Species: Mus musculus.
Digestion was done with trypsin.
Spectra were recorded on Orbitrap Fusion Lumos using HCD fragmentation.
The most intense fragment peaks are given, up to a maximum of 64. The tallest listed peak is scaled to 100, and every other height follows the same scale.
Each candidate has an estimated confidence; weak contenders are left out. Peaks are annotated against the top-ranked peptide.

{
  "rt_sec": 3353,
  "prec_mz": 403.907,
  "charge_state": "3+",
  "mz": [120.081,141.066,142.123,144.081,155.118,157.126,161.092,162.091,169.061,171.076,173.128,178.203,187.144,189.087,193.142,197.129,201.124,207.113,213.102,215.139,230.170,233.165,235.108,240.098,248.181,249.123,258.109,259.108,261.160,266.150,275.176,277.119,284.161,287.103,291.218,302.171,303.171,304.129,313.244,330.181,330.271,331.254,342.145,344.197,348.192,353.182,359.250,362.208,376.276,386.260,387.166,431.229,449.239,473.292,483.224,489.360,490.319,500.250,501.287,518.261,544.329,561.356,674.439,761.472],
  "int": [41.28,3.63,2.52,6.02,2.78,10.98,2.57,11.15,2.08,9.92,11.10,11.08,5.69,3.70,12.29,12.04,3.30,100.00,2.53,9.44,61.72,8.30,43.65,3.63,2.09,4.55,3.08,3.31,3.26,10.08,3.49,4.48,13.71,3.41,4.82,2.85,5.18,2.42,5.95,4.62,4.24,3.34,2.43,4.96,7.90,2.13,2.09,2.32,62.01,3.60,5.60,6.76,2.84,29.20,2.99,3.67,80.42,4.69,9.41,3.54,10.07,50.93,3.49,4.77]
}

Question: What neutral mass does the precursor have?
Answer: Mass (neutral) 1208.699 Da, computed as (m/z − 1.00728) × 3.

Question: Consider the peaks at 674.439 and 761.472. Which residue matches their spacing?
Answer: The separation is 87.033, consistent with serine (S) at residue mass 87.032.

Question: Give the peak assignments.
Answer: 120.081 = immonium F, 161.092 = internal-TS-CO, 171.076 = internal-TS-H2O, 173.128 = internal-SI-CO, 187.144 = internal-IT-CO, 189.087 = internal-TS, 197.129 = internal-IT-H2O, 201.124 = internal-SI, 207.113 = a2, 215.139 = internal-IT, 230.170 = whole tag, 233.165 = internal-FI-CO, 235.108 = b2, 261.160 = internal-FI, 284.161 = internal-ITS-H2O, 302.171 = internal-ITS, 330.181 = b3-H2O, 344.197 = internal-FIT-H2O, 348.192 = b3, 359.250 = y1-NH3, 362.208 = internal-FIT, 376.276 = y1, 431.229 = b4-H2O, 449.239 = b4, 473.292 = y2-NH3, 490.319 = y2, 518.261 = b5-H2O, 544.329 = y3-NH3, 561.356 = y3, 674.439 = y4, 761.472 = y5

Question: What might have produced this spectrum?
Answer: SFITSIANK(+229.16), 99%

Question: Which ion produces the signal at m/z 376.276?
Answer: The ion y1 accounts for m/z 376.276: the last residue (K), charge 1+.